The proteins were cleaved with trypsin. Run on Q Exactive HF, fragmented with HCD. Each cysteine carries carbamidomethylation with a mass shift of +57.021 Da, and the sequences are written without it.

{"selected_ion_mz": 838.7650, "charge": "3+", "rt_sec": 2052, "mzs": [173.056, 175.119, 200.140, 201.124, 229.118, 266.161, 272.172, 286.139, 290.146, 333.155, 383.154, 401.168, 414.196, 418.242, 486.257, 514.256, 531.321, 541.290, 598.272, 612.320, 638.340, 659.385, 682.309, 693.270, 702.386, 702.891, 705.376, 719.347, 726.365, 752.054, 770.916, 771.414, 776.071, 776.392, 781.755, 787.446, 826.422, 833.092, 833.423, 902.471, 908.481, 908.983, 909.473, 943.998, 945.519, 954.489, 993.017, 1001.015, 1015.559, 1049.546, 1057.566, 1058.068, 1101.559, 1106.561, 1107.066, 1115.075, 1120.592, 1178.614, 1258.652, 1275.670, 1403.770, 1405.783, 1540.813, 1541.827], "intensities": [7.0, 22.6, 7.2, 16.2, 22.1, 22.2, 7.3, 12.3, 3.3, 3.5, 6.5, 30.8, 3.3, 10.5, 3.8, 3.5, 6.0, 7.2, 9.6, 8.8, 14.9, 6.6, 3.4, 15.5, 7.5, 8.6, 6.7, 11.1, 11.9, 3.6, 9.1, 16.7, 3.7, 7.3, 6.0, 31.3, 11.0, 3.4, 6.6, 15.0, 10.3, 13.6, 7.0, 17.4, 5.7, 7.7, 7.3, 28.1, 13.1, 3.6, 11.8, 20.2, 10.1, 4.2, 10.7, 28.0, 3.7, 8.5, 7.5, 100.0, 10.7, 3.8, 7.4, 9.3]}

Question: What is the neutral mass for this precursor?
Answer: The expression (m/z − 1.00728) × 3 evaluates to 2513.273 Da.

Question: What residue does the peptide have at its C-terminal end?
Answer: Arginine (R).

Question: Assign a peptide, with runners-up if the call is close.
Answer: GDIDLNAFQHKPYLDQQIKDR (confidence 0.99)

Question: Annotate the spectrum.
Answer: 175.119 is y1, 290.146 is y2, 418.242 is y3, 531.321 is y4, 659.385 is y5, 787.446 is y6, 902.471 is y7, 1015.559 is y8, 1178.614 is y9, 1275.670 is y10, 638.340 is y10^2+, 1403.770 is y11, 702.386 is y11^2+, 1540.813 is y12, 770.916 is y12^2+, 908.481 is y14^2+, 943.998 is y15^2+, 1001.015 is y16^2+, 1057.566 is y17^2+, 1115.075 is y18^2+, 173.056 is b2, 286.139 is b3, 401.168 is b4, 514.256 is b5, 1258.652 is y10-NH3, 1106.561 is y18-NH3^2+, 383.154 is b4-H2O, 682.309 is b7-NH3, 486.257 is a5, 833.092 is parent-NH3^3+, 201.124 is internal DI-CO, 229.118 is internal DI, 266.161 is internal HK, 333.155 is internal NAF, 414.196 is internal DLNA, 541.290 is internal FQHK, 702.891 is y11^2+ isotope, 771.414 is y12^2+ isotope, 833.423 is parent-NH3^3+ isotope, 908.983 is y14^2+ isotope, 1058.068 is y17^2+ isotope, 1107.066 is y18-NH3^2+ isotope, 1541.827 is y12 isotope

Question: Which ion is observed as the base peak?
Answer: m/z 1275.670 is y10: the last 10 residues (PYLDQQIKDR), charge 1+.